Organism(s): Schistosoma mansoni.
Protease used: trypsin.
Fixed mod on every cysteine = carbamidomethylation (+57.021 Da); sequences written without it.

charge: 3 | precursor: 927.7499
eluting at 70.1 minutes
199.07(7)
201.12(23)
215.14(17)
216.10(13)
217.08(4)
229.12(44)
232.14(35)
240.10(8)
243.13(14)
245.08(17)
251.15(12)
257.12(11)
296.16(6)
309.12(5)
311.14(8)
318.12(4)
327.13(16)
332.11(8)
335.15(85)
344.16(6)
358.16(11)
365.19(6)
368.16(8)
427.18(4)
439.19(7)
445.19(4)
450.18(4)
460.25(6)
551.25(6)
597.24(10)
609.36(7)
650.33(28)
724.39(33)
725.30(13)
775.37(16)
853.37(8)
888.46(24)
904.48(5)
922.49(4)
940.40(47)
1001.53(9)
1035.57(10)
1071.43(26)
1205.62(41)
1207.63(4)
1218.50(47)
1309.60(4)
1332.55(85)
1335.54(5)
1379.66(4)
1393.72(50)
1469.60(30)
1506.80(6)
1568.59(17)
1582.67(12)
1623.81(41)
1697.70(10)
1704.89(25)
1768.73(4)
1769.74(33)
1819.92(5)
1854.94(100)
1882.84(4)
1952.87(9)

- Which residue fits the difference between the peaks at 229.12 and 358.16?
  Observed difference: 129.04. Matching residue: glutamate (E). Residue mass: 129.04.

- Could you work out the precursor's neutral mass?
  2780.228 Da; that is (m/z − 1.00728) times 3.

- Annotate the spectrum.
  {"y2": 335.15, "y3": 450.18, "y4": 597.24, "y5": 725.30, "y6": 853.37, "y6++": 427.18, "y7": 940.40, "y8": 1071.43, "y9": 1218.50, "y10": 1332.55, "y11": 1469.60, "y12": 1582.67, "y13": 1697.70, "y16": 1952.87, "b2": 229.12, "b3": 358.16, "b4": 445.19, "y2-NH3": 318.12, "y3-NH3++": 217.08, "a2": 201.12, "internal SQ": 216.10, "internal DE": 245.08, "internal LH": 251.15, "internal QQ": 257.12, "internal DES": 332.11, "internal SQQ": 344.16, "internal LHN": 365.19}

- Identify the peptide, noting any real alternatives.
  LDESQQQAIADLHNFMSQQFDCR
Confidence in the match: 99%
Further peaks fit a co-eluting peptide: EILPPTSIIDPTLPTGHIIWEGGAQK (3+), giving b2 243.13, y5 460.25, y7 775.37, y8 888.46, y9 1001.53, y13 1393.72, y14 1506.80